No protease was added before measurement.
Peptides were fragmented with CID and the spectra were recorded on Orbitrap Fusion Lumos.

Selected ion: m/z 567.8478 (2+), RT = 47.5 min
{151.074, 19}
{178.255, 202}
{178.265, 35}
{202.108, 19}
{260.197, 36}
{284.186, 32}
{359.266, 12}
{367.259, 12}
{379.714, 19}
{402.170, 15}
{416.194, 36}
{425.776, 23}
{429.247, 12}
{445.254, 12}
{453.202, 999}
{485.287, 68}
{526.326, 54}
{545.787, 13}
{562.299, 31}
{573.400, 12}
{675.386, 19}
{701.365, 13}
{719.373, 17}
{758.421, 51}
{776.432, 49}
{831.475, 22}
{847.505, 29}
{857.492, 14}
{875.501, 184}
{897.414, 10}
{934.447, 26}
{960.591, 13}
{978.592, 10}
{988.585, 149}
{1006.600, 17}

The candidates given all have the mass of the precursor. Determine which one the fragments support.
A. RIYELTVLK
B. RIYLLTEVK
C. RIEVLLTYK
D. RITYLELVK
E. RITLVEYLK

Best fit: A
Matches (b and y ions) = 9 for A, 3 for B, 2 for C, 5 for D and 4 for E.

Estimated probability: 99%
Peak identities: 875.501 is b7; 988.585 is b8; 758.421 is b6-H2O; 776.432 is b6; 260.197 is y2; 562.299 is b4; 847.505 is a7; 675.386 is b5; 379.714 is b6-H2O 2+; 857.492 is b7-H2O; 960.591 is a8; 359.266 is y3; 429.247 is b7-H2O 2+; 573.400 is y5; 978.592 is y8